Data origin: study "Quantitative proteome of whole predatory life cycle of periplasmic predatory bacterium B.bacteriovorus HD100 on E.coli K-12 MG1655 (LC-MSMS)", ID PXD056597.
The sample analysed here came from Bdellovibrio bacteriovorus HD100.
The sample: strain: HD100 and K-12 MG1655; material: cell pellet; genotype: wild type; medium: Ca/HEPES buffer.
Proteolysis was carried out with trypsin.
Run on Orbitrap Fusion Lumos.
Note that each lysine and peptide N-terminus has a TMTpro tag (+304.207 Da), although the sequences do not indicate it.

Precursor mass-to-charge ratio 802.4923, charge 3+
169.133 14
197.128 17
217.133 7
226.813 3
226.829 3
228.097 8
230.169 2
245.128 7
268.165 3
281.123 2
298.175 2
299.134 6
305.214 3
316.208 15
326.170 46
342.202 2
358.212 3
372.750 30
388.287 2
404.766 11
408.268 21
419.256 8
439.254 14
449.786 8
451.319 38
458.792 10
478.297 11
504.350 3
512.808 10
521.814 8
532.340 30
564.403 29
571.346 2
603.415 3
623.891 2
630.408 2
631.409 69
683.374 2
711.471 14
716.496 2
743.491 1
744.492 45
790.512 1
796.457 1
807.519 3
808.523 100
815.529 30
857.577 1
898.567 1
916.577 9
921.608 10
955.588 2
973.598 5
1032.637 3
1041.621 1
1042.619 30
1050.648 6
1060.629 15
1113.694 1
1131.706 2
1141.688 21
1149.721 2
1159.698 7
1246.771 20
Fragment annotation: 451.319 [y1+], 564.403 [y2+], 711.471 [y3+], 808.523 [y4+], 404.766 [y4++], 921.608 [y5+], 1050.648 [y6+], 1149.721 [y7+], 1246.771 [y8+], 623.891 [y8++], 419.256 [b1+], 532.340 [b2+], 631.409 [b3+], 744.492 [b4+], 815.529 [b5+], 916.577 [b6+], 973.598 [b7+], 1060.629 [b8+], 1159.698 [b9+], 790.512 [y4-H2O+], 1032.637 [y6-H2O+], 1131.706 [y7-H2O+], 898.567 [b6-H2O+], 955.588 [b7-H2O+], 1042.619 [b8-H2O+], 1141.688 [b9-H2O+], 504.350 [a2+], 603.415 [a3+], 716.496 [a4+], 169.133 [internal-VP-CO], 197.128 [internal-VP], 217.133 [internal-PF-CO], 245.128 [internal-PF], 326.170 [internal-PVE], 342.202 [internal-VEL], 358.212 [internal-LPF], 439.254 [internal-PVEL], 683.374 [internal-PVELPF], 305.214 [intact tag]
Possible identities: {"NIVIATGSVPVELPFLK": "99%"}
Modified residues: only the fixed ones | Formula: C101[13C]14H191N21[15N]4O29 | Precursor mass error: -1.7 ppm | Backbone bonds with an ion: 16 of 16 | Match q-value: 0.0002 | Protein match: Dihydrolipoyl dehydrogenase (lpdA, Q6MJP0) | Taxon: Bdellovibrio bacteriovorus | Stretches of unproven order: none